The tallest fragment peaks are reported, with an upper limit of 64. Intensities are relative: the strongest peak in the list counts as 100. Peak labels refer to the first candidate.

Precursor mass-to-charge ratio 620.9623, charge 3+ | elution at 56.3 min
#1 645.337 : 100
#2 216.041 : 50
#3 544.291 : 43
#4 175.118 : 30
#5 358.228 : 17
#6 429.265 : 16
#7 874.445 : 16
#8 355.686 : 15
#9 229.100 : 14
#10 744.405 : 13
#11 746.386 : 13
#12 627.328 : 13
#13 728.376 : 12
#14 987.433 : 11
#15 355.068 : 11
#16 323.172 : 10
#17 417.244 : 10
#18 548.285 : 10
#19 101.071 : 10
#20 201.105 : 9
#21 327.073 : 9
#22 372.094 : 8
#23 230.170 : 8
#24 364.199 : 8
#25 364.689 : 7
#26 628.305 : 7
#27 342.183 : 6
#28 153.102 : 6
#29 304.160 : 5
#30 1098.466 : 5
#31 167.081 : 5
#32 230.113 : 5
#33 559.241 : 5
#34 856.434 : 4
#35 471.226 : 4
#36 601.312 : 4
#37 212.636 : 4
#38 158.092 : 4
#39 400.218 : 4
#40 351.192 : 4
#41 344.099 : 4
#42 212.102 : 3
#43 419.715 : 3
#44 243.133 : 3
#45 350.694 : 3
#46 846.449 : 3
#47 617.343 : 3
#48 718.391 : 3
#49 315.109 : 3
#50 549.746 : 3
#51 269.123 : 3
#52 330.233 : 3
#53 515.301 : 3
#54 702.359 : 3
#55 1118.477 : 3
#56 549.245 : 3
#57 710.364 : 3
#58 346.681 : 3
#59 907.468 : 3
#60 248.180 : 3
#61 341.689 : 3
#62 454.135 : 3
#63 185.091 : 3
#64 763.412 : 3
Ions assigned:
101.07 → immonium Q
158.09 → y1-NH3
175.12 → y1
201.11 → internal PM-CO
212.10 → internal TQ-H2O
216.04 → immonium Y(ph)
229.10 → internal PM
230.11 → internal TQ
230.17 → whole tag
243.13 → internal LE
304.16 → y2
323.17 → y5²⁺
330.23 → a1
342.18 → internal PML
344.10 → internal QY[Phospho]-CO
358.23 → b1
372.09 → internal QY[Phospho]
400.22 → y3-NH3
417.24 → y3
429.27 → b2
471.23 → internal PMLE
544.29 → b3
548.29 → y4
549.25 → y8-H2O²⁺
549.75 → y8-H2O²⁺ iso1
617.34 → a4
627.33 → b4-H2O
645.34 → b4
718.39 → a5
728.38 → b5-H2O
744.41 → y6
746.39 → b5
846.45 → a6
856.43 → b6-H2O
874.45 → b6
987.43 → y7
1098.47 → y8-NH3
Best candidate: [TMT6plex]-QADTTQY[Phospho]VPMLER (prob. 99%)
PTMs: a TMT 6/10/11-plex tag on the N-terminus and phosphorylation on Y7 | Molecular formula: C74[13C]4H127N19[15N]O28PS | Bond coverage: 12 of 12 | Source protein: Platelet-derived growth factor receptor alpha (PDGFRA, P16234) | Location: 736-748 | Order taken from the database: none

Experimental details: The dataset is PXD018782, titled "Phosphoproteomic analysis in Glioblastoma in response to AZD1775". Species of origin: Homo sapiens. Conditions of this sample: strain: patient-derived xenograft line GBM12; material: glioblastoma xenograft tumour tissue; health: glioblastoma; method: TMT10plex labelling. enzyme=trypsin. Frag. method: HCD.